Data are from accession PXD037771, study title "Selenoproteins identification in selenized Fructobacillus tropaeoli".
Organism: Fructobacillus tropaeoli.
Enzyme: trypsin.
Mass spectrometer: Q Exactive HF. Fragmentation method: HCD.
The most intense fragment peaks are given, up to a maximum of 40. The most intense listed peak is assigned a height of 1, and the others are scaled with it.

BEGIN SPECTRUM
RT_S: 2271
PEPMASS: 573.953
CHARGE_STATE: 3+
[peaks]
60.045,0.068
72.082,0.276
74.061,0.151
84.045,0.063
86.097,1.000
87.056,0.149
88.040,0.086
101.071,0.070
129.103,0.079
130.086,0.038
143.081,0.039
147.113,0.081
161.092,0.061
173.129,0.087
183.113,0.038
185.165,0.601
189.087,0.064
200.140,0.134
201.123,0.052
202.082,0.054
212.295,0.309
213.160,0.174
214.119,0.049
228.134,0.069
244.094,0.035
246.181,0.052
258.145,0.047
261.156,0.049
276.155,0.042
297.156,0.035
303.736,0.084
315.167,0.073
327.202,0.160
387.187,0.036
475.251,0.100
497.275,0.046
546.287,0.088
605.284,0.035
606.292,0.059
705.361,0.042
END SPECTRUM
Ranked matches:
1. LSNLSLSTDDQAAQEK (0.90)
Modifications: none | Molecular formula: C70H118N20O30 | Theoretical neutral mass: 1718.8323 Da | From protein: Exopolysaccharide export protein/domain GumC/Wzc1 (GumC) (R53137_KAKDMLNK_00104, A0ABN9YNG7) | Observed mass: 1718.837 Da | Order taken from the database: L1-S2, L4-Q11, A13-Q14
Peaks accounted for: 60.045: Imm-S | 74.061: y1²⁺ | 84.045: Imm-E-H2O | 86.097: Imm-L/I | 87.056: Imm-N | 88.040: Imm-D | 101.071: Imm-Q | 129.103: y1-H2O | 130.086: y1-NH3 | 143.081: internal AA | 147.113: y1 | 161.092: internal ST-CO | 173.129: a2 | 183.113: b2-H2O | 189.087: internal ST | 200.140: internal NL-CO | 201.123: b2 | 202.082: internal SN | 228.134: internal NL | 244.094: internal DQ | 258.145: y2-H2O | 276.155: y2 | 297.156: b3-H2O | 315.167: b3 | 387.187: y3-NH3 | 475.251: y4 | 497.275: b5-H2O | 546.287: y5